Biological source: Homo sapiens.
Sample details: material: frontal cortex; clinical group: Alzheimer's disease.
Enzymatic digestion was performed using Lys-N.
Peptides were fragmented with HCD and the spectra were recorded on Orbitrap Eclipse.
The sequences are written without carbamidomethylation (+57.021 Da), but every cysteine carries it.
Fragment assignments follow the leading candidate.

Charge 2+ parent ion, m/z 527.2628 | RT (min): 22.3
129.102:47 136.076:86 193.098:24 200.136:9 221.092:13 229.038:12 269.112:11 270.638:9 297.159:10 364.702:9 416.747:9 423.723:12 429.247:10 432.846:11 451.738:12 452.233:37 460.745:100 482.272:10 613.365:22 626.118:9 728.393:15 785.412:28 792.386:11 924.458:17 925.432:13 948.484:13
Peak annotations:
- 136.076: immonium Y
- 269.112: y2
- 364.702: b7^2
- 429.247: b4
- 482.272: b5-H2O
- 613.365: b6
- 728.393: b7
- 785.412: b8
- 925.432: y9
- 948.484: b9
First choice: KGDKALDGYS [99%]
Modifications: none
Formula: C45H72N12O17
Calculated monoisotopic mass: 1052.5138 Da
Backbone bonds with an ion: 6 of 9
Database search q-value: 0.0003
Order not fixed by the main ion series: G2-K4, A5-L6